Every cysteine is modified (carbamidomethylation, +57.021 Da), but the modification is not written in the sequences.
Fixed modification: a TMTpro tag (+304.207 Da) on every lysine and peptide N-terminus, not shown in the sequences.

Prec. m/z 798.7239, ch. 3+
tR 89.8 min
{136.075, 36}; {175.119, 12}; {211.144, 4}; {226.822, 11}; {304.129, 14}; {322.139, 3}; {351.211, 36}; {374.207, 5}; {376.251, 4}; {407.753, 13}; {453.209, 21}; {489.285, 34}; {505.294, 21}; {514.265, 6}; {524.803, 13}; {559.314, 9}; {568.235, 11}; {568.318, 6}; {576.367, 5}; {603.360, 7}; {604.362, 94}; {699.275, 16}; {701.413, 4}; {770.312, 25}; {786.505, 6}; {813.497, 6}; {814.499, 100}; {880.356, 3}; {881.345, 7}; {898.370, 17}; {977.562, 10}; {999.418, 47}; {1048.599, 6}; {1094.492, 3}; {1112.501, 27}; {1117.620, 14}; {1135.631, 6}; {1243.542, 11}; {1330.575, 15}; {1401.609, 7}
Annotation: y1 +R at 175.119 | y3 +YD at 453.209 | y4 +D at 568.235 | y5 +M at 699.275 | y6 +A at 770.312 | y7 +Q at 898.370 | y8 +T at 999.418 | y9 +L at 1112.501 | b1 +A at 376.251 | b2 +E at 505.294 | b3 +V at 604.362 | b4 +P at 701.413 | b5 +L at 814.499 | b6 +Y at 977.562 | b7 +A at 1048.599 | b8 +S at 1135.631 | y7-H2O at 880.356 | y7-NH3 at 881.345 | y9-H2O at 1094.492 | b8-H2O at 1117.620 | a3 at 576.367 | a5 at 786.505 | int PL at 211.144 | int YAS-H2O at 304.129 | int YAS at 322.139 | int PLY at 374.207 | imm. Y at 136.075
Likeliest peptide: AEVPLYASM(ox)LTQAMDYDR
Confidence in the match: firm, 99%
Lower-ranked matches: -
Modified residues: oxidation on M9
Formula: C98[13C]7H165N23[15N]2O34S2
Error: -2.9 ppm
Explained intensity: 75%
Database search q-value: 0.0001
Precursor neutral mass: 2393.150 Da
Order taken from the database: Y16-D17

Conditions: Digestion: trypsin. Spectra were acquired on Orbitrap Fusion Lumos.